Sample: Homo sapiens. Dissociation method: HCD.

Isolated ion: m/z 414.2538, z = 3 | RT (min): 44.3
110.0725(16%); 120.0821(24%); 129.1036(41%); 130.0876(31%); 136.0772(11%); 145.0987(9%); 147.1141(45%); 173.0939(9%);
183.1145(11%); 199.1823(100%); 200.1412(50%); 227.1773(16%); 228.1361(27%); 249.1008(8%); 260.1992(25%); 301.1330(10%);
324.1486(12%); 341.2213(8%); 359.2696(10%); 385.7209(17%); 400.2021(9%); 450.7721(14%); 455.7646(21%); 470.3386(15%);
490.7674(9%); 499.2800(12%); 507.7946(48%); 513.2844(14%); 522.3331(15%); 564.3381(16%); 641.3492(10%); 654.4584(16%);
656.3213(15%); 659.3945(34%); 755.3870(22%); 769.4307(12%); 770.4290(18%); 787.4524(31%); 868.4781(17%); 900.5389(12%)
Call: LINLQHYVIK (confidence 0.99)
Theoretical neutral mass: 1239.7339 Da
Precursor error: +4.5 ppm
Intensity explained: 75%
Protein: Serine/threonine-protein kinase 40 (STK40, Q8N2I9)
Residues: 156-165
Organism: Homo sapiens
Measured neutral mass: 1239.740 Da
Marked peaks:
  199.1823 a2
  200.1412 int IN-CO
  507.7946 y8²⁺
  147.1141 y1
  129.1036 y1-H2O
  659.3945 y5
  130.0876 y1-NH3
  787.4524 y6
  228.1361 int IN
  260.1992 y2
  770.4290 y6-NH3
  385.7209 y6-NH3²⁺
  227.1773 b2
  564.3381 y9²⁺
  110.0725 immonium H
  522.3331 y4
  513.2844 int HYVI
  450.7721 y7²⁺
  900.5389 y7
  499.2800 y8-NH3²⁺
  136.0772 immonium Y
  359.2696 y3
  301.1330 int HY
  400.2021 int HYV
  341.2213 b3